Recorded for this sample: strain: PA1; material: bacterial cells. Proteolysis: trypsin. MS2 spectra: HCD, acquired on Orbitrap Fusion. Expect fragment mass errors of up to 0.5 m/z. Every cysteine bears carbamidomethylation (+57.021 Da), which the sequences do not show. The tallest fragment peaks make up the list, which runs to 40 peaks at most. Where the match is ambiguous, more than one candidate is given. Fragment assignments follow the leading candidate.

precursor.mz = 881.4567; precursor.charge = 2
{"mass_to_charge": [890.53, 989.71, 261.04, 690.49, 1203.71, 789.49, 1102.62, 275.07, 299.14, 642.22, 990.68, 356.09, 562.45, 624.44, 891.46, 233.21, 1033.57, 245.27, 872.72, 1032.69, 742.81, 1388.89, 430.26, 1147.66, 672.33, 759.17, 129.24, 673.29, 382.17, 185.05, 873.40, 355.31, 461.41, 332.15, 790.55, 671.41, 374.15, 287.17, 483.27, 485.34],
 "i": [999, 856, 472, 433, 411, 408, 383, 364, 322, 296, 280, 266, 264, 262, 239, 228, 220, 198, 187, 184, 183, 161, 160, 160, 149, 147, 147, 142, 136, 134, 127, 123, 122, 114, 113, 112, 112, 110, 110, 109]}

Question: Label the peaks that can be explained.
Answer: 275.07 y3 +AGK | 461.41 y5 +GE | 562.45 y6 +T | 690.49 y7 +Q | 789.49 y8 +V | 890.53 y9 +T | 989.71 y10 +V | 1102.62 y11 +L | 1203.71 y12 +T | 1388.89 y14 +GQ | 261.04 b2 +EM | 374.15 b3 +L | 129.24 y1-18 | 672.33 y7-18 | 356.09 b3-18 | 642.22 b6-18 | 233.21 a2 | 790.55 y8 isotope | 891.46 y9 isotope | 990.68 y10 isotope

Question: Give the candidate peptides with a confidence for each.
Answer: {"EMLGQTLVTVQTGEAGK": "confident"}

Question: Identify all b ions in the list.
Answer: b2 and b3.